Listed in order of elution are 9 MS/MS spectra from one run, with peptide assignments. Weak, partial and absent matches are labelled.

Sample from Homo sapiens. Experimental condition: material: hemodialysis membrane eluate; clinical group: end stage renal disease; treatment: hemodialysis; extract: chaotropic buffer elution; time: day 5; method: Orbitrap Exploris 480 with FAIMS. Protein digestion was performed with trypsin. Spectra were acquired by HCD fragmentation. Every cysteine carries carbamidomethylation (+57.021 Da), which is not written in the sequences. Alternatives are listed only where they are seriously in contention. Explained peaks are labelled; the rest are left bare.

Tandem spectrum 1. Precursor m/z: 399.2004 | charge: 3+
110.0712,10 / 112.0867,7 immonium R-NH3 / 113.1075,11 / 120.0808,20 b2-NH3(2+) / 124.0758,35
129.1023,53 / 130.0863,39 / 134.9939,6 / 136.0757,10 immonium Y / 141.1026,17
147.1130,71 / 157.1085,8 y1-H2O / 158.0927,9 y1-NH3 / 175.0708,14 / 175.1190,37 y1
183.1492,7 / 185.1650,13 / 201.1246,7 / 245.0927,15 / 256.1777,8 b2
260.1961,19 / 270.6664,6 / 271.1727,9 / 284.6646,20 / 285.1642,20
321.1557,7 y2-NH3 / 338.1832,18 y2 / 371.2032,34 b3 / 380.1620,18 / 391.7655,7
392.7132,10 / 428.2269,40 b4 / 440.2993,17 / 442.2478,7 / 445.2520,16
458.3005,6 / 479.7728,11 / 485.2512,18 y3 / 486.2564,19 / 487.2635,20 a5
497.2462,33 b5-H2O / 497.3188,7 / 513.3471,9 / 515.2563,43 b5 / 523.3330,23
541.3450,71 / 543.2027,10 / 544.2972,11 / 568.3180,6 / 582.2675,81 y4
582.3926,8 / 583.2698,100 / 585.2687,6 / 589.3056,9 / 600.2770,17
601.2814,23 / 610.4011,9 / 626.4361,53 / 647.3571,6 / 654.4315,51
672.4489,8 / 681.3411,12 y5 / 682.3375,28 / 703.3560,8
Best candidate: RVDGSVD[Dehydrated]FYR (confidence 85%)
Precursor error: +1.0 ppm
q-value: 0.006
Protein: Ficolin-2 (FCN2, Q15485)
Observed mass: 1194.579 Da

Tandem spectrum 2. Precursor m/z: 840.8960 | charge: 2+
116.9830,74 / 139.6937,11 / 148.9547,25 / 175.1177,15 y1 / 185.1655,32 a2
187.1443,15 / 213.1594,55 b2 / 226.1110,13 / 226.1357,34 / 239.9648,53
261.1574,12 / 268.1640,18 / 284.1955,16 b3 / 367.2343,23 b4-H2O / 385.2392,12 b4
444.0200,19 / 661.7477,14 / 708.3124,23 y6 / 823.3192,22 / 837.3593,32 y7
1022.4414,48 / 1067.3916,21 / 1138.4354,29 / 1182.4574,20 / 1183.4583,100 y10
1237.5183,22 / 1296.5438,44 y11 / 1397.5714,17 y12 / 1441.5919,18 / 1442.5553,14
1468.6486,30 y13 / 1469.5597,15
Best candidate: VLATLCGQ[Deamidated]ESTDTER (confidence 55%); alternatively VLATLCGQESTDTER as its M+1 isotope (confidence 10%)
The 1 Da shift has two readings: isotope or deamidation.
Observed mass: 1679.777 Da

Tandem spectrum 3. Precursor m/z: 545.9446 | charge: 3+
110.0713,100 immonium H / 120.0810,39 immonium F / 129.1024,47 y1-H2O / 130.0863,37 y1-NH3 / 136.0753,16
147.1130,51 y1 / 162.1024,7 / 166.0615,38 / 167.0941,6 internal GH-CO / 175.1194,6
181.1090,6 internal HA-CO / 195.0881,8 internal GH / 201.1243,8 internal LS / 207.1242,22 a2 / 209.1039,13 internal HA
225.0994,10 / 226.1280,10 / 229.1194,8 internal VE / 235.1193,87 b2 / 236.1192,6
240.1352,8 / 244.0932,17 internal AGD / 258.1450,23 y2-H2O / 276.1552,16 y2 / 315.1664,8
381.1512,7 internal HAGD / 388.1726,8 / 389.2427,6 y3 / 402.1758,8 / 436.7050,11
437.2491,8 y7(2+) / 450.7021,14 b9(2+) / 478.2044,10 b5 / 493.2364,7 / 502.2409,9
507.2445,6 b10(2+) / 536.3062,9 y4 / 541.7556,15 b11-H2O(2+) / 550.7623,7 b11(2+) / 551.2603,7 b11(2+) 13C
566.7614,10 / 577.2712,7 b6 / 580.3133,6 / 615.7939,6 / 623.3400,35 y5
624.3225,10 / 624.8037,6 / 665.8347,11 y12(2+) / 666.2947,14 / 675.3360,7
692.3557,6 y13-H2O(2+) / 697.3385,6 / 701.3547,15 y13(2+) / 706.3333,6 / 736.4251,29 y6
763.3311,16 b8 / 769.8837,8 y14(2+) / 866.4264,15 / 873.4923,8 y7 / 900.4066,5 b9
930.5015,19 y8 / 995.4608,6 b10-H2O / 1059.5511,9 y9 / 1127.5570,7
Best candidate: PHAGDVEGHLSFLEK (confidence 99%)
Precursor error: +4.1 ppm
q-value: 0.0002
Protein: Apolipoprotein A-IV (APOA4, P06727)
Observed mass: 1634.812 Da

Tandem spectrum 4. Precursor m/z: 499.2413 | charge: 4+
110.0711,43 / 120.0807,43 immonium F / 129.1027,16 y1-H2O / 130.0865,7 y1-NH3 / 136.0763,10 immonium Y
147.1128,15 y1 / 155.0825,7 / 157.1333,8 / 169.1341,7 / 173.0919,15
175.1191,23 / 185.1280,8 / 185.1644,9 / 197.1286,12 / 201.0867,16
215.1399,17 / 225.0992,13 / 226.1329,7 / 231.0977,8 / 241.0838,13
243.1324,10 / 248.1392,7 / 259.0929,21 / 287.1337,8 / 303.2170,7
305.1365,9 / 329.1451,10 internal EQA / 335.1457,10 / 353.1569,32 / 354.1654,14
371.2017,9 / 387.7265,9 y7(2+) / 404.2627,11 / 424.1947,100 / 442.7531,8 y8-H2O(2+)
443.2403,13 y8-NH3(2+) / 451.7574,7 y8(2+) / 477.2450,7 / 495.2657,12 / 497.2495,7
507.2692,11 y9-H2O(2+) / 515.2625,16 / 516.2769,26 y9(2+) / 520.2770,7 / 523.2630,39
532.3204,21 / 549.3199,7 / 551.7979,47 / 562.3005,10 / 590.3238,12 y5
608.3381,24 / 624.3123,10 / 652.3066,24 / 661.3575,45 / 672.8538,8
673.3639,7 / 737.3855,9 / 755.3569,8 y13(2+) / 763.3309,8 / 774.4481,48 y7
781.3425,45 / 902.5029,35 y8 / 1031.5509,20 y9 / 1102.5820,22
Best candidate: FTYAMDTMEQALNKSNK as its M+2 isotope (confidence 90%)
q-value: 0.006
Protein: Nebulin (NEB, P20929)
Observed mass: 1992.936 Da (M+2 peak)

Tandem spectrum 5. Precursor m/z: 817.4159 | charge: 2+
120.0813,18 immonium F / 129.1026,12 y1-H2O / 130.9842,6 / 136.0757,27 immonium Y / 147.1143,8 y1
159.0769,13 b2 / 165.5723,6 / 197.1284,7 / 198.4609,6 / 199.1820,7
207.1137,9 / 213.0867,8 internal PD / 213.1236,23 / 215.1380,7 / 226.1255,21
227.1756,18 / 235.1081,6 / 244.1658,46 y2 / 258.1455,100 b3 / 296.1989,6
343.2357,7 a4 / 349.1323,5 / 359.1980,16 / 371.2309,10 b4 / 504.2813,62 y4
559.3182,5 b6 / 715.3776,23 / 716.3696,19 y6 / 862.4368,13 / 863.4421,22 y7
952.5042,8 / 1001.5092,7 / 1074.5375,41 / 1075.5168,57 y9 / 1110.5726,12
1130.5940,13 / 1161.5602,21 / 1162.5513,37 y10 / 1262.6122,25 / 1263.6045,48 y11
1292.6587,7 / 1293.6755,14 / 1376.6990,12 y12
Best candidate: TGVITSPDFPN[Deamidated]PYPK (confidence 98%)
Precursor error: +8.4 ppm
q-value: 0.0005
Protein: Mannan-binding lectin serine protease 1 (MASP1, P48740)
Observed mass: 1632.817 Da

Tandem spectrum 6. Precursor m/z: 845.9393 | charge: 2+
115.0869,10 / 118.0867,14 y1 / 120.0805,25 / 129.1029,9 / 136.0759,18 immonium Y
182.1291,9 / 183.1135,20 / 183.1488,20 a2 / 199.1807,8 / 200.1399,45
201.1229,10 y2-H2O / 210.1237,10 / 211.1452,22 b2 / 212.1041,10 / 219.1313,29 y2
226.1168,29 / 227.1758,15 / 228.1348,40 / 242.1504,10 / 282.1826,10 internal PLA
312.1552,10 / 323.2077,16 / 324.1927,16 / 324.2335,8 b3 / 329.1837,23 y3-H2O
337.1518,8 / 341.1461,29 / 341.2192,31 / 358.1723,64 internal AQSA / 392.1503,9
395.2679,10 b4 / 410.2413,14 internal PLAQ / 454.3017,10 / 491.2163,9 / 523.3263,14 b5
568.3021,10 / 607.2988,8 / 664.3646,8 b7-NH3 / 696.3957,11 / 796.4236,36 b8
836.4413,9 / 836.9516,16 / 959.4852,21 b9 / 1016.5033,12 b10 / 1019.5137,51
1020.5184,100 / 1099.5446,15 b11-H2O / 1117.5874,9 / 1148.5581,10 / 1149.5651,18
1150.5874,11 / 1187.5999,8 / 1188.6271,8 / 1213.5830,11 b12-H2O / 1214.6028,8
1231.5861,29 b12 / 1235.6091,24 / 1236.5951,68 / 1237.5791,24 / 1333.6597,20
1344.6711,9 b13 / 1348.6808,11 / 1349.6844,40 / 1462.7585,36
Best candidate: LPLAQSADYGTNLQTV (confidence 99%)
Precursor error: +3.9 ppm
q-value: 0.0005
Protein: Spectrin beta chain, erythrocytic (SPTB, P11277)
Observed mass: 1689.864 Da

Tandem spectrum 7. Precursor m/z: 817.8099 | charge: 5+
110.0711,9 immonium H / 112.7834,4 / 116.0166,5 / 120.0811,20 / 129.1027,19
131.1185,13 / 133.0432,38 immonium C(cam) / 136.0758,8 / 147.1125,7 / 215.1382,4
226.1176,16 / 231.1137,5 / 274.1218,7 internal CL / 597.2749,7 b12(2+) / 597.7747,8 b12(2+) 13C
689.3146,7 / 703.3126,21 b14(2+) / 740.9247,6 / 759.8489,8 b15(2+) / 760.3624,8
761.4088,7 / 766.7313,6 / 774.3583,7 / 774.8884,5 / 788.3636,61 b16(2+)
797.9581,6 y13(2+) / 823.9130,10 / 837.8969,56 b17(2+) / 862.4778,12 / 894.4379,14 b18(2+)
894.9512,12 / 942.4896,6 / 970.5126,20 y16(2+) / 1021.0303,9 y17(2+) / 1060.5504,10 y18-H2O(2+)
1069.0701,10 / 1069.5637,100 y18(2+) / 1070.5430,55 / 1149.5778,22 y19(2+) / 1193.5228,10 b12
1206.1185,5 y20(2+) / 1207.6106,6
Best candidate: KAPDAGGCLHADPDLGVLCPTGCQLQEALLQ[Deamidated]QERPIR (confidence 25%); alternatively KAPDAGGCLHADPDLGVLCPTGCQLQEALLQQ[Deamidated]ERPIR (confidence 25%); alternatively KAPDAGGCLHADPDLGVLCPTGCQLQ[Deamidated]EALLQQERPIR (confidence 20%); alternatively KAPDAGGCLHADPDLGVLCPTGCQ[Deamidated]LQEALLQQERPIR (confidence 15%)
Too few site-determining ions to place the modification firmly.
Protein: Fibrinogen beta chain (FGB, P02675)
Observed mass: 4084.013 Da

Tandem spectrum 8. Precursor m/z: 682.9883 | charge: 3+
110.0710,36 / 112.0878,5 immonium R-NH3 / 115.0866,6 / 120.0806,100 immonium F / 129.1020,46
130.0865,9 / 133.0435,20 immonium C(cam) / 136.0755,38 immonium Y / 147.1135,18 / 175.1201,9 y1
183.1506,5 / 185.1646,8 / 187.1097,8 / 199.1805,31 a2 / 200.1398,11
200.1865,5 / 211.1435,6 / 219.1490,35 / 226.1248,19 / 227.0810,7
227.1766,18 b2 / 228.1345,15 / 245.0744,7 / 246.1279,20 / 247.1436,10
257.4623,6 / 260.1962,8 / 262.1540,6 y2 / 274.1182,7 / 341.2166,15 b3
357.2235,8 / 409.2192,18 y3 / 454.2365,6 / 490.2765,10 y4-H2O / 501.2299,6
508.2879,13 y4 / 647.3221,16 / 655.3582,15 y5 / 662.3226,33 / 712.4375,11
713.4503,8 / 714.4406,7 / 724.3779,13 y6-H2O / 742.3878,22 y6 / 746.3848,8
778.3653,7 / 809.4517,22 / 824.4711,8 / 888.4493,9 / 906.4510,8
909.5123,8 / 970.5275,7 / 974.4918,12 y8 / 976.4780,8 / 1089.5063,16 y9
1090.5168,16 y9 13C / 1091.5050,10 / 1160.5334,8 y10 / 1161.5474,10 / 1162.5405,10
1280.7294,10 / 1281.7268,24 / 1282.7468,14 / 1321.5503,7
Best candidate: LLNLDGTCADS[Dehydrated]YSFVFSR (confidence 50%); alternatively LLNLDGTCADSYS[Dehydrated]FVFSR (confidence 30%); alternatively LLNLDGTCAD[Dehydrated]SYSFVFSR (confidence 5%)
Too few site-determining ions to place the modification firmly.
Protein: Retinol-binding protein 4 (RBP4, P02753)
Observed mass: 2045.943 Da

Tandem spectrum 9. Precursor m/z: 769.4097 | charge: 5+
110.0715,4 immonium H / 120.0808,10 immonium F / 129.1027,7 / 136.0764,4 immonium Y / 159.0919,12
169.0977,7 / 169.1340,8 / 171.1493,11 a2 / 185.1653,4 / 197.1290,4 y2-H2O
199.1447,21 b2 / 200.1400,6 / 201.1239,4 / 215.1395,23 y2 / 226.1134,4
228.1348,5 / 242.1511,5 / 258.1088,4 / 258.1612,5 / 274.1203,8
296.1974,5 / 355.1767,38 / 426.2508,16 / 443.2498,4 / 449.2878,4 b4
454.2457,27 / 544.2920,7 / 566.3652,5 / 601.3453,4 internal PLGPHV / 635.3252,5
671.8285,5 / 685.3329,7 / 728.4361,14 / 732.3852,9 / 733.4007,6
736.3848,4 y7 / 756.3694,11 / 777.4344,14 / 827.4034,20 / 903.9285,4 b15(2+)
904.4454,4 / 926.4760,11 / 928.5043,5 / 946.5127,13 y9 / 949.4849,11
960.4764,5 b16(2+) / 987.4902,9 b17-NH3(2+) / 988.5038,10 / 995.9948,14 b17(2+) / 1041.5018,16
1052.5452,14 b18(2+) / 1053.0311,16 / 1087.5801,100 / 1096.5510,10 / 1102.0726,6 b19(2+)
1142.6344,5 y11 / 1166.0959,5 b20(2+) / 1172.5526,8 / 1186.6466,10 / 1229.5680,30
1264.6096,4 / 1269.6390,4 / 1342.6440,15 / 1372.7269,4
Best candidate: VVLHPDFNIQNYNHDIALVQLQEPVPLGPHVMPV (confidence 90%)
Precursor error: +3.7 ppm
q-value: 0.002
Protein: Isoform 2 of Mannan-binding lectin serine protease 1 (MASP1, P48740-2)
Observed mass: 3842.012 Da